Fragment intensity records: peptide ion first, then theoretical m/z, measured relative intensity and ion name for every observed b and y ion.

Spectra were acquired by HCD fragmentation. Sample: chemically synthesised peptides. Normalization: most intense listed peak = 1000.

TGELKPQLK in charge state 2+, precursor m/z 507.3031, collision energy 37
| 147.113 | 847 | y1;
| 159.076 | 518 | b2;
| 260.197 | 165 | y2;
| 288.119 | 506 | b3;
| 363.747 | 72 | y6++;
| 401.203 | 96 | b4;
| 456.779 | 251 | y8++;
| 485.308 | 1000 | y4;
| 613.403 | 217 | y5;
| 726.487 | 196 | y6;
| 912.551 | 105 | y8

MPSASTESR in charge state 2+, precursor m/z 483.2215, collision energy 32
| 175.119 | 29 | y1;
| 229.101 | 78 | b2;
| 262.151 | 171 | y2;
| 290.140 | 3 | y5++;
| 316.133 | 68 | b3;
| 387.170 | 16 | b4;
| 391.194 | 35 | y3;
| 417.701 | 1000 | y8++;
| 492.241 | 85 | y4;
| 579.273 | 312 | y5;
| 650.310 | 357 | y6;
| 704.292 | 3 | b7;
| 737.342 | 977 | y7;
| 834.395 | 663 | y8

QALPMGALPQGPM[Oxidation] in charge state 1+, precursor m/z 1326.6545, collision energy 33
| 166.053 | 68 | y1;
| 263.106 | 283 | y2;
| 313.187 | 66 | b3;
| 320.127 | 513 | y3;
| 448.186 | 72 | y4;
| 545.239 | 1000 | y5;
| 658.323 | 98 | y6;
| 669.339 | 73 | b7

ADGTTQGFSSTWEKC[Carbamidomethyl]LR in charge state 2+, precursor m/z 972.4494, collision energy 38
| 175.119 | 451 | y1;
| 187.071 | 272 | b2;
| 244.093 | 364 | b3;
| 288.203 | 210 | y2;
| 345.140 | 244 | b4;
| 448.234 | 542 | y3;
| 576.329 | 735 | y4;
| 705.371 | 412 | y5;
| 891.451 | 375 | y6;
| 992.498 | 522 | y7;
| 1079.530 | 628 | y8;
| 1166.562 | 1000 | y9;
| 1313.631 | 404 | y10;
| 1370.652 | 958 | y11

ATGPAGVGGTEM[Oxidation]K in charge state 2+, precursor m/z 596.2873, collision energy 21
| 147.113 | 36 | y1;
| 173.092 | 61 | b2;
| 230.114 | 4 | b3;
| 294.148 | 44 | y2;
| 327.166 | 16 | b4;
| 398.203 | 85 | b5;
| 423.191 | 17 | y3;
| 455.225 | 43 | b6;
| 481.734 | 340 | y10++;
| 510.245 | 1000 | y11++;
| 524.238 | 23 | y4;
| 554.293 | 183 | b7;
| 560.769 | 133 | y12++;
| 581.260 | 72 | y5;
| 611.315 | 32 | b8;
| 638.281 | 460 | y6;
| 668.336 | 14 | b9;
| 737.350 | 93 | y7;
| 769.384 | 6 | b10;
| 794.371 | 222 | y8;
| 865.408 | 41 | y9;
| 898.427 | 29 | b11;
| 962.461 | 59 | y10;
| 1019.483 | 125 | y11;
| 1045.462 | 24 | b12

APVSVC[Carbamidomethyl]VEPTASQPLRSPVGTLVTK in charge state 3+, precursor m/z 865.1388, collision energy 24
| 147.113 | 23 | y1;
| 169.097 | 174 | b2;
| 248.160 | 76 | y2;
| 268.166 | 197 | b3;
| 347.229 | 26 | y3;
| 355.198 | 141 | b4;
| 454.266 | 159 | b5;
| 460.313 | 11 | y4;
| 614.297 | 72 | b6;
| 618.382 | 12 | y6;
| 634.390 | 22 | y12++;
| 698.420 | 10 | y13++;
| 713.365 | 103 | b7;
| 741.936 | 21 | y14++;
| 777.454 | 12 | y15++;
| 814.503 | 10 | y8;
| 827.978 | 9 | y16++;
| 842.408 | 94 | b8;
| 876.504 | 536 | y17++;
| 890.457 | 11 | b17++;
| 901.535 | 9 | y9;
| 941.026 | 417 | y18++;
| 988.517 | 8 | b19++;
| 990.560 | 333 | y19++;
| 1067.552 | 22 | b21++;
| 1070.575 | 1000 | y20++;
| 1120.109 | 253 | y21++;
| 1124.094 | 14 | b22++;
| 1163.625 | 627 | y22++;
| 1173.628 | 23 | b23++;
| 1213.160 | 152 | y23++;
| 1224.152 | 13 | b24++;
| 1261.686 | 10 | y24++;
| 1267.773 | 26 | y12;
| 1482.864 | 8 | y14;
| 1752.001 | 8 | y17

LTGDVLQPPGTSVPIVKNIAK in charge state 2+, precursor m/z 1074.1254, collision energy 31
| 215.139 | 37 | b2;
| 218.150 | 28 | y2;
| 331.234 | 15 | y3;
| 387.187 | 194 | b4;
| 445.277 | 65 | y4;
| 486.256 | 344 | b5;
| 573.372 | 78 | y5;
| 599.340 | 198 | b6;
| 662.403 | 43 | y13++;
| 672.440 | 56 | y6;
| 710.930 | 523 | y14++;
| 727.398 | 244 | b7;
| 824.451 | 26 | b8;
| 882.577 | 285 | y8;
| 981.646 | 11 | y9;
| 1068.678 | 37 | y10;
| 1226.747 | 86 | y12;
| 1323.799 | 158 | y13;
| 1420.852 | 1000 | y14;
| 1548.911 | 25 | y15